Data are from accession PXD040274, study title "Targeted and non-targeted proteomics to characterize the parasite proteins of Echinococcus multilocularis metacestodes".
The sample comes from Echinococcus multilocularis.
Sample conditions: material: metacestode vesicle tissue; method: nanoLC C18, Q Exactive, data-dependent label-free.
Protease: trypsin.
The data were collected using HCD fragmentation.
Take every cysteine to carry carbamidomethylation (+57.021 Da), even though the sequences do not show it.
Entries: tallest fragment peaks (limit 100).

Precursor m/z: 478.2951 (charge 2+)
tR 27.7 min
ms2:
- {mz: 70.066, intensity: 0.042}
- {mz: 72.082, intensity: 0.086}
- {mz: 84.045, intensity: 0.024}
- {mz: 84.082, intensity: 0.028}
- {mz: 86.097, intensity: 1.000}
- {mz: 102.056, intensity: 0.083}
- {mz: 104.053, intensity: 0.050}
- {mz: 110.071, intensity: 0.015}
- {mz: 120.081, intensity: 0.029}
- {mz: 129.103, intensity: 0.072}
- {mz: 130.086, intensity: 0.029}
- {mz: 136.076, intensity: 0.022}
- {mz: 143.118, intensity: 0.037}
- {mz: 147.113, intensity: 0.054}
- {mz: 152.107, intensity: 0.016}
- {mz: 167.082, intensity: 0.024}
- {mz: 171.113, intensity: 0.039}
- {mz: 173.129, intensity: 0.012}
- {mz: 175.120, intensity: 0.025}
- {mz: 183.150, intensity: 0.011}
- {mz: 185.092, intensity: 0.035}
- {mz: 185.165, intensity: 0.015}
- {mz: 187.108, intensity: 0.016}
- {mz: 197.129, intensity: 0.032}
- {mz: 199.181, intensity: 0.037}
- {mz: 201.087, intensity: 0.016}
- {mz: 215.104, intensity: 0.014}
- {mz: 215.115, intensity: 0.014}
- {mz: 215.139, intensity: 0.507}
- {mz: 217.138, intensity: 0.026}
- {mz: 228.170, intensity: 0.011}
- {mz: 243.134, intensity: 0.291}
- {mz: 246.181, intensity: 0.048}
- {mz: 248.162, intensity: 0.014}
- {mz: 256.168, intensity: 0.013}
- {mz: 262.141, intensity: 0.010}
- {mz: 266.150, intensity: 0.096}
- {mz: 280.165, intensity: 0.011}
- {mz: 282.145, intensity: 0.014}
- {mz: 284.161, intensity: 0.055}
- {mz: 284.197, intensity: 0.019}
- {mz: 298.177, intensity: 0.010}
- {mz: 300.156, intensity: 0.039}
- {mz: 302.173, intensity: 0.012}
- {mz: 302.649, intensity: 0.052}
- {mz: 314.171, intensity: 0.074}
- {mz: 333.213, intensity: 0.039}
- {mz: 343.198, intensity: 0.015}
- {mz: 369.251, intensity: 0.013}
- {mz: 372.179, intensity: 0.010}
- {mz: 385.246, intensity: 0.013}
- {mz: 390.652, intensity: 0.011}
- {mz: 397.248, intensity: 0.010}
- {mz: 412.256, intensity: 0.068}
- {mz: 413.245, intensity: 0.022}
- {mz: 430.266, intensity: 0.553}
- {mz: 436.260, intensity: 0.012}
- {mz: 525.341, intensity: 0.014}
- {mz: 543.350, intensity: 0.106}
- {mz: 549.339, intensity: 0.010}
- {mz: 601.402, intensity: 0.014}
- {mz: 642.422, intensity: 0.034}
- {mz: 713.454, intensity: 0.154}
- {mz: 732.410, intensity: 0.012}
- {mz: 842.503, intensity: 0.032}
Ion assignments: 147.11 = y1 +K; 246.18 = y2 +V; 333.21 = y3 +S; 430.27 = y4 +P; 543.35 = y5 +I; 642.42 = y6 +V; 713.45 = y7 +A; 842.50 = y8 +E; 243.13 = b2 +LE; 314.17 = b3 +A; 129.10 = y1-H2O; 130.09 = y1-NH3; 228.17 = y2-H2O; 412.26 = y4-H2O; 525.34 = y5-H2O; 215.14 = a2; 143.12 = internal AV-CO; 167.08 = internal PS-H2O; 171.11 = internal AV; 185.09 = internal PS; 187.11 = internal SV; 201.09 = internal EA; 266.15 = internal PSV-H2O; 280.17 = internal IPS-H2O; 282.15 = internal EAV-H2O; 284.16 = internal PSV; 284.20 = internal AVI; 298.18 = internal IPS; 300.16 = internal EAV; 70.07 = immonium P; 72.08 = immonium V; 84.05 = immonium E-H2O; 84.08 = immonium K-NH3; 86.10 = immonium L/I; 102.06 = immonium E
Hits: {"LEAVIPSVK": "confident"}
Mods: none; Cleavages seen: 8 of 8; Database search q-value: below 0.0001; Protein match: Sj ts4 protein (EmuJ_000393000, A0A068XWY5); Residues: 96-104; Protein's organism: Echinococcus multilocularis; Measured neutral mass: 954.576 Da; Residues the ladder does not order: none